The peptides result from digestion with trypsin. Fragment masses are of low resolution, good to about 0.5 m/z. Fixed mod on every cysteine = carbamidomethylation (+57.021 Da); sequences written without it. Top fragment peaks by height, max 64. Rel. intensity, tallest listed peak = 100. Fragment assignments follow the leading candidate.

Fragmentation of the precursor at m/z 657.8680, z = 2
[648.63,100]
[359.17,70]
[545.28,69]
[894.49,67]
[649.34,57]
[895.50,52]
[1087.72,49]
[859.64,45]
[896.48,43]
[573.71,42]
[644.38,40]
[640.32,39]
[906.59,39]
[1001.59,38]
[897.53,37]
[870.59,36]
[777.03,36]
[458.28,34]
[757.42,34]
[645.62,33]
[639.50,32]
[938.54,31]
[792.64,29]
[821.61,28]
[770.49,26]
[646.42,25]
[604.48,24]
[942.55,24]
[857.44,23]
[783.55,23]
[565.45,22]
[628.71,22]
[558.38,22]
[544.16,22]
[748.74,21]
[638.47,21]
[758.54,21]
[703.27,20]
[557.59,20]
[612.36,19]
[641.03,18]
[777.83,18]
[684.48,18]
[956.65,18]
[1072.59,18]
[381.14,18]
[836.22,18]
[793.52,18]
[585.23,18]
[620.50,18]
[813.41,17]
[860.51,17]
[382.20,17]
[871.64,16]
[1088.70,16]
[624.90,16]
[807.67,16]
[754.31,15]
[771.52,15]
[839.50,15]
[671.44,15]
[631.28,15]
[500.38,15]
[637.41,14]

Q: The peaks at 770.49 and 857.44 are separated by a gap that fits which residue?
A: Difference 86.95, in line with serine (S) (residue mass 87.03).

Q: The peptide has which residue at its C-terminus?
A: R, arginine.

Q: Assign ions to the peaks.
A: {"359.17": "y3+", "458.28": "y4+", "545.28": "y5+", "644.38": "y6+", "757.42": "y7+", "1087.72": "y11+", "558.38": "b6+", "671.44": "b7+", "770.49": "b8+", "857.44": "b9+", "956.65": "b10+", "938.54": "b10-H2O+", "839.50": "b9-H2O+ or y8-NH3+", "648.63": "prec-H2O++", "758.54": "y7+ isotope", "771.52": "b8+ isotope", "1088.70": "y11+ isotope"}

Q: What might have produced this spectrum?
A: {"VQSGSVLVSVPSR": "secure"}

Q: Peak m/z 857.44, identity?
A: For m/z 857.44, the assignment is b9+: the first 9 residues (VQSGSVLVS), charge 1+.

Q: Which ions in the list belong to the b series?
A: b6, b7, b8, b9 and b10.

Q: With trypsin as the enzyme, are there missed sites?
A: It has none.

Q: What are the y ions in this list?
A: y3, y4, y5, y6, y7 and y11.